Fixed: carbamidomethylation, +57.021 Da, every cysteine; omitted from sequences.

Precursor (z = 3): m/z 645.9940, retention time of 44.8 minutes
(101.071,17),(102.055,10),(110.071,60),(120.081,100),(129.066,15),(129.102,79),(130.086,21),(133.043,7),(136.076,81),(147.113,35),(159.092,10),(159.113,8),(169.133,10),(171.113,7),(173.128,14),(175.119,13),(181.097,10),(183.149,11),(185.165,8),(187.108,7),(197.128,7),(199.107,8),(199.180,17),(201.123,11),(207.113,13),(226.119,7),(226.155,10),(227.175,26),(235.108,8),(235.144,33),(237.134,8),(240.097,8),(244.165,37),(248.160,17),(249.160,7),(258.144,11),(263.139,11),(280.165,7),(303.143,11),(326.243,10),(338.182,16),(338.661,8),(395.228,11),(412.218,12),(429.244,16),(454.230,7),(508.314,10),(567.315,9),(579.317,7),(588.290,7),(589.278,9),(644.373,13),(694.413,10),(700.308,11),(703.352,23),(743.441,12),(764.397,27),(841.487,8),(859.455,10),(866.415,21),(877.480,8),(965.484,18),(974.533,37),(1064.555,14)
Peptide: VYPTVNCQPLGQTSLMK
Match confidence: very likely, 90%
Modifications: only the fixed ones
Elemental formula: C84H138N22O26S2
Calculated monoisotopic mass: 1934.9594 Da
Bonds covered: 6 of 16
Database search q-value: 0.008
Stretches of unproven order: V1-Y2, P3-Q8, G11-Q12, T13-M16
Assigned peaks: {"imm(Y)": 136.076, "y1-H2O+": 129.102, "y9+": 974.533, "y1+": 147.113, "a2+": 235.144, "y7+": 764.397, "y1-NH3+": 130.086, "imm(Q)": 101.071, "int. PTVN": 412.218, "b2+": 263.139, "int. PTVNCQ": 700.308, "y8+": 877.480, "y5+": 579.317, "imm(C(cam))": 133.043}
Apparently also in the isolation window: SLHVLDTFDGHFDGVPVVSKGPQK/4 at m/z 645.59, with b2+ 201.123, b3+ 338.182, y4+ 429.244, y6+ 644.373, y7+ 743.441

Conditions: The peptides result from digestion with trypsin. Mass spectrometer used: Q Exactive HF-X.